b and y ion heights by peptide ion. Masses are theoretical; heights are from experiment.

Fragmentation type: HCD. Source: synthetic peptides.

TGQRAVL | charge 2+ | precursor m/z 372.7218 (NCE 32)
1. 132.102 <530> "y1"
2. 159.076 <210> "b2"
3. 222.122 <70> "b4++"
4. 231.170 <40> "y2"
5. 257.640 <70> "b5++"
6. 443.236 <370> "b4"
7. 458.309 <150> "y4"
8. 514.273 <600> "b5"
9. 586.367 <550> "y5"
10. 613.342 <330> "b6"
11. 643.389 <1000> "y6"

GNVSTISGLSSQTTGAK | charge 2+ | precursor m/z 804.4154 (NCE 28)
1. 147.113 <30> "y1"
2. 172.072 <260> "b2"
3. 271.140 <180> "b3"
4. 275.171 <60> "y3"
5. 358.172 <90> "b4"
6. 376.219 <60> "y4"
7. 459.220 <40> "b5"
8. 477.267 <70> "y5"
9. 572.304 <70> "b6"
10. 575.309 <20> "y12++"
11. 605.325 <40> "y6"
12. 659.336 <50> "b7"
13. 692.357 <140> "y7"
14. 716.357 <20> "b8"
15. 779.389 <390> "y8"
16. 829.441 <20> "b9"
17. 892.473 <120> "y9"
18. 949.495 <470> "y10"
19. 1036.527 <1000> "y11"
20. 1149.611 <270> "y12"
21. 1250.659 <180> "y13"
22. 1337.691 <200> "y14"

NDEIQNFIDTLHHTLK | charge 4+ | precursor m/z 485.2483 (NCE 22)
1. 147.113 <20> "y1"
2. 230.077 <110> "b2"
3. 318.185 <20> "y5++"
4. 359.120 <200> "b3"
5. 359.873 <30> "y9+++"
6. 361.245 <10> "y3"
7. 374.727 <20> "y6++"
8. 408.896 <60> "y10+++"
9. 425.251 <100> "y7++"
10. 446.910 <20> "y11+++"
11. 472.204 <240> "b4"
12. 482.764 <1000> "y8++"
13. 489.597 <30> "y12+++"
14. 498.303 <30> "y4"
15. 527.291 <30> "y13+++"
16. 539.306 <990> "y9++"
17. 600.262 <90> "b5"
18. 612.840 <260> "y10++"
19. 635.362 <30> "y5"
20. 669.862 <320> "y11++"
21. 714.305 <190> "b6"
22. 733.891 <30> "y12++"
23. 861.374 <40> "b7"
24. 964.521 <20> "y8"